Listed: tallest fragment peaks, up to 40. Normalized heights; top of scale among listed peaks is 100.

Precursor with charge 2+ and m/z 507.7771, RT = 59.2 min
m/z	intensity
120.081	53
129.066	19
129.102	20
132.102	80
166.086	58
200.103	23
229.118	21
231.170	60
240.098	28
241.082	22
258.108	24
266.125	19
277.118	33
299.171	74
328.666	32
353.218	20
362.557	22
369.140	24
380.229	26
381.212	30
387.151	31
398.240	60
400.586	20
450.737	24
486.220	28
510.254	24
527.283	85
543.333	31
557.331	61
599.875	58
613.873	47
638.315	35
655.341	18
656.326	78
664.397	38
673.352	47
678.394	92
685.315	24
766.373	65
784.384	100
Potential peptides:
1) QAVVEEQVL (confident, 99%)
Calculated monoisotopic mass: 1013.5393 Da; Mass error: +0.3 ppm; Explained intensity: 54%; Source protein: Band 4.1-like protein 2 (EPB41L2, O43491); Protein positions: 104-112; Order not fixed by the main ion series: Q1-A2
What each peak is:
132.102: y1
200.103: b2
229.118: internal-VE
231.170: y2
240.098: internal-EQ-H2O
258.108: internal-EQ
299.171: b3
369.140: internal-EEQ-H2O
380.229: b4-H2O
381.212: b4-NH3
387.151: internal-EEQ
398.240: b4
486.220: internal-VEEQ
510.254: b5-NH3
527.283: b5
638.315: b6-H2O
656.326: b6
766.373: b7-H2O
784.384: b7

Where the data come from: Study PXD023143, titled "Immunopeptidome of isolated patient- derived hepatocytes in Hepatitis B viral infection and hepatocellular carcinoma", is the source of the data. Species of origin: Homo sapiens. The sample: extract: HLA-I bound peptides (immunoprecipitation). Undigested sample; no protease applied. Recorded with HCD fragmentation (instrument: Orbitrap Fusion Lumos).